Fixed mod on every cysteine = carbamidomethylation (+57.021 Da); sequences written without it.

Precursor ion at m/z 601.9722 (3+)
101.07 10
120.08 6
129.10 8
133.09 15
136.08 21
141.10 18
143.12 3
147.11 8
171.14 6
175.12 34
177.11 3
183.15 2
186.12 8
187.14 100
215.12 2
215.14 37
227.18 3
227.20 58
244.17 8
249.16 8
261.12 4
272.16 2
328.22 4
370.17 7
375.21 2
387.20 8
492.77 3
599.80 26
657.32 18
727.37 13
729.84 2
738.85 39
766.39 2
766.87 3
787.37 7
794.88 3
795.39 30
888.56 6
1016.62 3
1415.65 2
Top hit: TLIYDNSNRPSGVPDR [probable]
Calculated mass: 1802.8911 Da; Precursor error: +2.0 ppm; Intensity explained: 63%; Bond coverage: 7 of 15; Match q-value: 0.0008; Observed mass: 1802.895 Da; Residues the ladder does not order: T1-L2, N6-R9, P10-V13, P14-D15
What each peak is: 175.12 = y1, 387.20 = y3, 727.37 = y7, 599.80 = y11++, 657.32 = y12++, 738.85 = y13++, 795.39 = y14++, 215.14 = b2, 328.22 = b3, 370.17 = y3-NH3, 729.84 = y13-H2O++, 187.14 = a2, 227.18 = LI internal, 136.08 = imm. Y

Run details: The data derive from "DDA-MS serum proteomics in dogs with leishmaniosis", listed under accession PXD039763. Taxonomy: Canis lupus familiaris. Experimental condition: material: serum; extract: SCX elution 100 mM NH4HCO3. The enzyme used for digestion was trypsin. Mass spectrometer: Q Exactive.